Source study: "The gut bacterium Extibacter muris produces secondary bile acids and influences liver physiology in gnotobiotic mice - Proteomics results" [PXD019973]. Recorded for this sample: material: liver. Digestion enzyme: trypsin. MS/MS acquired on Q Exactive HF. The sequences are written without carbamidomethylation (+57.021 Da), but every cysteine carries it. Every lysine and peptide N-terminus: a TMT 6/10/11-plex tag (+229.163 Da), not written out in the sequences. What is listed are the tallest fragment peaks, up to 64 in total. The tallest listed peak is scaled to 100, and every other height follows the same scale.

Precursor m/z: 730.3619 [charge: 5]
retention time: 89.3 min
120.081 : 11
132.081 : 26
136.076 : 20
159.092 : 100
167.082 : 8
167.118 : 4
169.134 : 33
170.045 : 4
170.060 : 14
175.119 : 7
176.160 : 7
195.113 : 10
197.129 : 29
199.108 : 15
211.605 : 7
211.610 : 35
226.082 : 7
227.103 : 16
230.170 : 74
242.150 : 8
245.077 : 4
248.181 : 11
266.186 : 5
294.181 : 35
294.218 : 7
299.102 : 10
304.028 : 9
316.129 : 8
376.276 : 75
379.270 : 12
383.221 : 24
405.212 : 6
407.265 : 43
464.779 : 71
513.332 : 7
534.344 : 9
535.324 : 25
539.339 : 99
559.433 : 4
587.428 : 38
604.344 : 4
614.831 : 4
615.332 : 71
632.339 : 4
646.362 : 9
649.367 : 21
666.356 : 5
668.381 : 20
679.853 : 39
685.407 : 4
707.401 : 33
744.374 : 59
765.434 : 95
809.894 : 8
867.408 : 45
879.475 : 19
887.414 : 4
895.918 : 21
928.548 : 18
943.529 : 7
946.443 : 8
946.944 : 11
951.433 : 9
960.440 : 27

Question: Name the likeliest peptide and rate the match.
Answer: KPEDWDEEMDGEWEPPVIQNPEYK, probability 0.99

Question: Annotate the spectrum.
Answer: 376.276 (y1), 539.339 (y2), 668.381 (y3), 765.434 (y4), 383.221 (y4^2), 879.475 (y5), 707.401 (y10^2), 587.428 (b1), 294.218 (b1^2), 407.265 (b3^2), 928.548 (b4), 464.779 (b4^2), 615.332 (b6^2), 679.853 (b7^2), 744.374 (b8^2), 809.894 (b9^2), 867.408 (b10^2), 895.918 (b11^2), 960.440 (b12^2), 951.433 (b12-H2O^2), 559.433 (a1), 167.118 (int(PP-CO)), 169.134 (int(PV-CO)), 195.113 (int(PP)), 197.129 (int(PV)), 199.108 (int(PE-CO)), 227.103 (int(PE)), 242.150 (int(IQ)), 245.077 (int(ED)), 294.181 (int(PPV)), 316.129 (int(EW)), 535.324 (int(PPVIQ)), 649.367 (int(PPVIQN)), 136.076 (imm. Y), 159.092 (imm. W), 230.170 (intact tag)

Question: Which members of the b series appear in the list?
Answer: b1, b3, b4, b6, b7, b8, b9, b10, b11 and b12.

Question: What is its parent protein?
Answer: Calreticulin (Calr, P14211), residues 249 to 272.